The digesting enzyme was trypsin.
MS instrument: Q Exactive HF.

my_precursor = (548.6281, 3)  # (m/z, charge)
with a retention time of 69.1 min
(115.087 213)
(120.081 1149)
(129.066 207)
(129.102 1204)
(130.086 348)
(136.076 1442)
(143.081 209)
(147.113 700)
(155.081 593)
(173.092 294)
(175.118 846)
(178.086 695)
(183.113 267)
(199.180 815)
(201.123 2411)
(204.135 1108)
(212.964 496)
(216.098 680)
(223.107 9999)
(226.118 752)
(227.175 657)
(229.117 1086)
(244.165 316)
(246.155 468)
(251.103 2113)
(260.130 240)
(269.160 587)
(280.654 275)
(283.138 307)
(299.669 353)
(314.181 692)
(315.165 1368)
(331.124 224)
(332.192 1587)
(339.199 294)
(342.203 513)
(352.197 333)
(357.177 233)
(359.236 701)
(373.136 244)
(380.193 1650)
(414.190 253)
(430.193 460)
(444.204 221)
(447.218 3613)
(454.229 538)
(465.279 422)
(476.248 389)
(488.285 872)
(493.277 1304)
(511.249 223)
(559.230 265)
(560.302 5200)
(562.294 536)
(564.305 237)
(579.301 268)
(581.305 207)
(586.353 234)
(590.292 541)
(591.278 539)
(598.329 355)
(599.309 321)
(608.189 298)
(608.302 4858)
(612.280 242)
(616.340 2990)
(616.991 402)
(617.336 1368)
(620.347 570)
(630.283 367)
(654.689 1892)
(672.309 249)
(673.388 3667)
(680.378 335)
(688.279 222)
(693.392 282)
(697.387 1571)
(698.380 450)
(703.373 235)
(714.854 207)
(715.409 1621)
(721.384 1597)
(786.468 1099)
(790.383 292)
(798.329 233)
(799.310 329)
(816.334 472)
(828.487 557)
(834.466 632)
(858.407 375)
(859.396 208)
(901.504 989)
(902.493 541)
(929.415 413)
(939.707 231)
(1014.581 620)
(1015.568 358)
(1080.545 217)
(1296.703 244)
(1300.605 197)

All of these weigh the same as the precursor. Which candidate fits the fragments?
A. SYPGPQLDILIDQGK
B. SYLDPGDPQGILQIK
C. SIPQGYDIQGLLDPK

Choose A, SYPGPQLDILIDQGK.

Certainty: 0.99
Peak labels:
129.102	y1-18
130.086	y1-17
136.076	immonium Y
147.113	y1
155.081	int PG
199.180	int IL-28
201.123	int LD-28
204.135	y2
223.107	a2
226.118	int PQ
227.175	int IL
229.117	int LD
251.103	b2
280.654	y5^2+
283.138	int GPQ
314.181	y3-18
315.165	y3-17
332.192	y3
339.199	int PQL
342.203	int LDI
357.177	int QLD
380.193	int PGPQ
430.193	y4-17
447.218	y4
454.229	int PQLD
493.277	int PGPQL
560.302	y5
608.302	int PGPQLD
612.280	b6-18
620.347	y11^2+
630.283	b6
673.388	y6
697.387	y13^2+
786.468	y7
858.407	b8
901.504	y8
1014.581	y9
1296.703	y12
Likely interfering peptide: NTDLDEQLVQELAR, charge 3, m/z 548.61; its peaks: y1 175.118, b2 216.098, y2 246.155, b3 331.124, b4 444.204, y4 488.285, y5 616.340, b6 688.279, y6 715.409, b7 816.334, y7 828.487, b8 929.415